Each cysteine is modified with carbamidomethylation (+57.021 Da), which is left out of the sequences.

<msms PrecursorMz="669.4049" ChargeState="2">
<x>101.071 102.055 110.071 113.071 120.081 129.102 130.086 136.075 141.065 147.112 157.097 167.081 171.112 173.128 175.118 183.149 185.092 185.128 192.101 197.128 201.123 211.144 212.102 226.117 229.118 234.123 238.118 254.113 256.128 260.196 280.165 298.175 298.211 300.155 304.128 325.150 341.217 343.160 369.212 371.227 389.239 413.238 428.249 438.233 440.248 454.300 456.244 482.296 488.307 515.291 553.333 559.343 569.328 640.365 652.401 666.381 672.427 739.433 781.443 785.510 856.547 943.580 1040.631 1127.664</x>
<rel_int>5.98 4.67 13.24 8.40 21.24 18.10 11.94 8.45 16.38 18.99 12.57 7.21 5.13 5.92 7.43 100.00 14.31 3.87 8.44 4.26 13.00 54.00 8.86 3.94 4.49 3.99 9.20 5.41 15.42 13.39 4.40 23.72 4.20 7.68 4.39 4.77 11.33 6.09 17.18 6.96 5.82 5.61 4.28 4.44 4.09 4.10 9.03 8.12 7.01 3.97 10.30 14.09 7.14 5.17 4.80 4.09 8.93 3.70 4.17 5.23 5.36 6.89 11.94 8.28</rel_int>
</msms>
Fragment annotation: y1 at 147.112; y2 at 260.196; y3 at 389.239; y4 at 488.307; y5 at 559.343; y6 at 672.427; y7 at 785.510; y8 at 856.547; y9 at 943.580; y10 at 1040.631; y11 at 1127.664; b2 at 211.144; b3 at 298.175; b7 at 666.381; y1-H2O at 129.102; y1-NH3 at 130.086; y3-H2O at 371.227; b3-H2O at 280.165; a2 at 183.149; internal SP-CO at 157.097; internal SP-H2O at 167.081; internal AV at 171.112; internal LS-CO at 173.128; internal SP at 185.092; internal AL at 185.128; internal LS at 201.123; internal VE at 229.118; internal PSA-H2O at 238.118; internal PSA at 256.128; internal ALI at 298.211; internal AVE at 300.155; internal SPSA at 343.160; internal PSAL at 369.212; internal IAVE at 413.238; internal PSALI at 482.296; internal PSALIA at 553.333; E immonium at 102.055
Suggested sequence: PLSPSALIAVEIK (99%)
Calculated monoisotopic mass: 1336.7966 Da

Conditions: Sample origin: Rattus norvegicus. Enzymatic digestion was performed using trypsin.